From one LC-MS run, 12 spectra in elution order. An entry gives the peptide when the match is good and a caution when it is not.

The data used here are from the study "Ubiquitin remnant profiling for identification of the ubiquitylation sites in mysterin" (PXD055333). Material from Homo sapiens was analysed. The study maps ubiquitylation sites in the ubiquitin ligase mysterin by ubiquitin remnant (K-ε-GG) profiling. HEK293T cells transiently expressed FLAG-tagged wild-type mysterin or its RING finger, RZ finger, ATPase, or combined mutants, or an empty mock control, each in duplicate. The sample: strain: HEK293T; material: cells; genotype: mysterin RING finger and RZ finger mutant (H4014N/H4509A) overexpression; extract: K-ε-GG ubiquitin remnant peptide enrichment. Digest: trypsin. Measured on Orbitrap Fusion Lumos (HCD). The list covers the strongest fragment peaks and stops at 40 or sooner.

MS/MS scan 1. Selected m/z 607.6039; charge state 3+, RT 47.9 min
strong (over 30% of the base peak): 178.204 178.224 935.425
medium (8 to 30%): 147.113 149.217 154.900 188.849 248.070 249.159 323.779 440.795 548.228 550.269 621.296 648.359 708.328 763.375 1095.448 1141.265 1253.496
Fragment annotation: 147.113 y1, 248.070 int(SC[Carbamidomethyl]), 548.228 y8(2+), 550.269 b4-H2O, 621.296 b5-H2O, 648.359 y4, 708.328 b6-H2O, 763.375 y5, 935.425 y7, 1095.448 y8
Match: QYYLASC[Carbamidomethyl]GDDC[Carbamidomethyl]K[GG]VK (prob. 90%)
PTMs: carbamidomethylation on C7, carbamidomethylation on C11 and a diglycine remnant of ubiquitin on K12; Measured neutral mass: 1819.790 Da

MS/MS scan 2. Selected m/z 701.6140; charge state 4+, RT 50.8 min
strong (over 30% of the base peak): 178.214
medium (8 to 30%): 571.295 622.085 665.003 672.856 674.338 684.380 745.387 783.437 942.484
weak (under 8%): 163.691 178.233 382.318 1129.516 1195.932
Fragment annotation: 571.295 y5, 672.856 y23(4+), 674.338 b17(3+), 684.380 y6, 745.387 y19(3+), 783.437 y7, 942.484 b16(2+)
Match: DGFHLVK[GG]DKADRTQTGHVLGNPQR (prob. 30%); DGFHLVKDK[GG]ADRTQTGHVLGNPQR (prob. 30%)
Measured neutral mass: 2802.427 Da

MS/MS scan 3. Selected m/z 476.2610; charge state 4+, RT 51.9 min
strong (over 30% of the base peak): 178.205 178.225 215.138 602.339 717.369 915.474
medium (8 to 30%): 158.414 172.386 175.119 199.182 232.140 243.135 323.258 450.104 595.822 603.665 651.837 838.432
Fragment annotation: 175.119 y1, 199.182 a2, 595.822 y9(2+), 602.339 y4, 717.369 y11(2+), 838.432 y13(2+), 915.474 y7
Match: ILELDQFKGQQGQK[GG]R (prob. 90%)
PTMs: a diglycine remnant of ubiquitin on K14; Measured neutral mass: 1901.015 Da

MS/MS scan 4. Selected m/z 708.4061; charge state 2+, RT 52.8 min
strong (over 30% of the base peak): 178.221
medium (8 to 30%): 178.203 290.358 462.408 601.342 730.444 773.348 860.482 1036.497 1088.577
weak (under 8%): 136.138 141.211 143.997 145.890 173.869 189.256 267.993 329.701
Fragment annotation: 601.342 y4, 860.482 y6, 1088.577 y8
Match: LTLDLMKPK[GG]SR (prob. 80%); LTLDLMK[GG]PKSR (prob. 10%)
Measured neutral mass: 1414.798 Da

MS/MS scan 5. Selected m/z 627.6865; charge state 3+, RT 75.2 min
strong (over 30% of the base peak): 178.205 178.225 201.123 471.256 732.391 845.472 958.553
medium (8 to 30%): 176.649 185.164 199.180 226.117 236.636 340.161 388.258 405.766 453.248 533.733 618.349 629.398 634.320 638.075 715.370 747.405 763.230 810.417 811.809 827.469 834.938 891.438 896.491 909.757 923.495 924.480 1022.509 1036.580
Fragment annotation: 201.123 a2, 226.117 int(PQ), 340.161 int(PQN), 388.258 y4, 453.248 b3-H2O, 471.256 b3, 618.349 y6, 715.370 y7-NH3, 732.391 y7, 747.405 b12(2+), 810.417 b6, 827.469 y8-H2O, 845.472 y8, 923.495 b7, 958.553 y9, 1036.580 b8
Match: DLK[GG]PQNLLINTEGAIK (prob. 90%)
PTMs: a diglycine remnant of ubiquitin on K3; Measured neutral mass: 1880.038 Da

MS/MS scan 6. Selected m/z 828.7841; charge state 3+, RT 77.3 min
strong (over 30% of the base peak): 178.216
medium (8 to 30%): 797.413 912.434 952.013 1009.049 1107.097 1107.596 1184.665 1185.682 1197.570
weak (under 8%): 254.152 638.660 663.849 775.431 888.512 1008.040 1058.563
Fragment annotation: 254.152 b3-H2O, 775.431 y6, 888.512 y7, 1008.040 y17(2+), 1058.563 y18(2+), 1107.097 y19(2+), 1107.596 y19(2+)+i, 1184.665 y10
Match: ASLPTLGFTHFQPAQLTTVGK[GG]R (prob. 90%)
PTMs: a diglycine remnant of ubiquitin on K21; Measured neutral mass: 2483.330 Da

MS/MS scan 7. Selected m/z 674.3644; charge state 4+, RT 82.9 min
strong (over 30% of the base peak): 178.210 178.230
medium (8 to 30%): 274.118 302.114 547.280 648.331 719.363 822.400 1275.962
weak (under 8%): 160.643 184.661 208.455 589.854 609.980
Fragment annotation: 274.118 a2, 302.114 b2, 547.280 y5, 648.331 y6, 719.363 y7
Match: DWVLNEFK[GG]HGKAPILIATDVASR (prob. 30%); DWVLNEFKHGK[GG]APILIATDVASR (prob. 30%)
Measured neutral mass: 2693.428 Da

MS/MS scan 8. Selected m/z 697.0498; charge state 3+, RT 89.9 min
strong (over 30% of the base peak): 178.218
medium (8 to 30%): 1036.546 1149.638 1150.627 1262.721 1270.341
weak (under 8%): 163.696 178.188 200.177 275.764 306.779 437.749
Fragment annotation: 1036.546 y8, 1149.638 y9, 1262.721 y10
Match: ESIGNVQVLLEYHIAYLK (prob. 60%)
Measured neutral mass: 2088.128 Da

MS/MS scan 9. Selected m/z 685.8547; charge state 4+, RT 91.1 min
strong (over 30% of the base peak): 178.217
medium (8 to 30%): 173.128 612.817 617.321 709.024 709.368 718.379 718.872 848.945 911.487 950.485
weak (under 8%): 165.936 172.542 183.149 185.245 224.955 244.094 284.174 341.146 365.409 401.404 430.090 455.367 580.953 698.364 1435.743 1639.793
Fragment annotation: 284.174 y2, 617.321 b5, 698.364 y5, 848.945 y14(2+)
Match: FLENIPQDSSDAIVSK[GG]AIDLWHK (prob. 60%)
Measured neutral mass: 2739.390 Da

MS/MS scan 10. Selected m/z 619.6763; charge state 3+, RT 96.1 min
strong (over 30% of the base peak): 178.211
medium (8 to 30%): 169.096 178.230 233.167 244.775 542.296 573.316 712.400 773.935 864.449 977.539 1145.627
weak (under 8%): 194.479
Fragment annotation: 542.296 b4, 573.316 y10(2+), 712.400 b6, 864.449 y7, 977.539 y8, 1145.627 y10
Match: GLK[GG]EGIPALDNFLDKL (prob. 90%)
PTMs: a diglycine remnant of ubiquitin on K3; Measured neutral mass: 1856.007 Da

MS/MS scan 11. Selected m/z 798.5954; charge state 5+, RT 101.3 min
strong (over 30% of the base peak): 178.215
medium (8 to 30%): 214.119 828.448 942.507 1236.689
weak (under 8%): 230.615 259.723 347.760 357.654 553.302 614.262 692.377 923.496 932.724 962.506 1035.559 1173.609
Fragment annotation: 214.119 b2, 828.448 y13(2+), 942.507 y15(2+), 1035.559 y16(2+)
Match: VNLFTDFDKYMTISDEWDIPEK[GG]QPFKDLGNLR (prob. 30%); VNLFTDFDKYMTISDEWDIPEKQPFK[GG]DLGNLR (prob. 30%)
Measured neutral mass: 3987.941 Da

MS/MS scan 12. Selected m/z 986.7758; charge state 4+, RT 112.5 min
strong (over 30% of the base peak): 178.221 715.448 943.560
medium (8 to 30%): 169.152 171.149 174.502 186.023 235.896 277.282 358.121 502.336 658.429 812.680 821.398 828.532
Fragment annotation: 715.448 y6, 828.532 y7, 943.560 y8
Match: HHIETGGGQLPAK[GG]LSSLFVKC[Carbamidomethyl]LQNPSSDIRLVAEK (prob. 30%); HHIETGGGQLPAKLSSLFVK[GG]C[Carbamidomethyl]LQNPSSDIRLVAEK (prob. 30%)
Measured neutral mass: 3943.074 Da